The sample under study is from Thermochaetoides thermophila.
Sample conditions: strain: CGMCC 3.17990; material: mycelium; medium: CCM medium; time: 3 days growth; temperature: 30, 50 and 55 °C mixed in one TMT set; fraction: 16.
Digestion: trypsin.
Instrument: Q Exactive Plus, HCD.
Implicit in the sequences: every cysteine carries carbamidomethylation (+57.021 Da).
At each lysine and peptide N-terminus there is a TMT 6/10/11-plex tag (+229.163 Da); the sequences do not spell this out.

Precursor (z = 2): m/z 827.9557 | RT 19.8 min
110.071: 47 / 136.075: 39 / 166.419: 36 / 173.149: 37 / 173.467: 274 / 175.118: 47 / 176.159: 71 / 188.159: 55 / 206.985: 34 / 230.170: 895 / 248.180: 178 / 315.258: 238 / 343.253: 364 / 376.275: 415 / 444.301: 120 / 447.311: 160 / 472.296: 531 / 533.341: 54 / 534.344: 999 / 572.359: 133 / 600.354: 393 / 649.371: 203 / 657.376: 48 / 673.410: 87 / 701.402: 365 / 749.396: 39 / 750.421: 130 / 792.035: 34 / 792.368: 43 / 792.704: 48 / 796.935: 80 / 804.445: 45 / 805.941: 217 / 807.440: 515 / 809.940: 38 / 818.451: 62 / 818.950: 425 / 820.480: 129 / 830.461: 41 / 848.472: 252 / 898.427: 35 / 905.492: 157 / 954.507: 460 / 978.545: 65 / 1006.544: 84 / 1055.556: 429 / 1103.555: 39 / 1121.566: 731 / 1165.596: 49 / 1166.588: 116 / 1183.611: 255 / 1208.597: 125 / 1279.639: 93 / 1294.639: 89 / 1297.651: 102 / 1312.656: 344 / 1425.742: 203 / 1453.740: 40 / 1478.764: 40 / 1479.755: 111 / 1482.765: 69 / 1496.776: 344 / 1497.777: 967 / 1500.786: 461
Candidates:
  LEQTFGTDSAK (0.99)
PTMs: only the fixed ones | Theoretical neutral mass: 1653.8979 Da | Bond coverage: 10 of 10 | Order not shown by the fragments: none
Annotated peaks: whole tag 230.170 | a1 315.258 | b1 343.253 | y1 376.275 | a2 444.301 | y2 447.311 | b2 472.296 | y3 534.344 | a3 572.359 | b3 600.354 | y4 649.371 | a4 673.410 | b4 701.402 | y5 750.421 | y6 807.440 | precursor-H2O^2+ 818.950 | a5 820.480 | b5-H2O 830.461 | b5 848.472 | b6 905.492 | y7 954.507 | a7 978.545 | b7 1006.544 | y8 1055.556 | b8-H2O 1103.555 | b8 1121.566 | y9-H2O 1165.596 | y9-NH3 1166.588 | y9 1183.611 | b9 1208.597 | b10 1279.639 | y10-H2O 1294.639 | y10 1312.656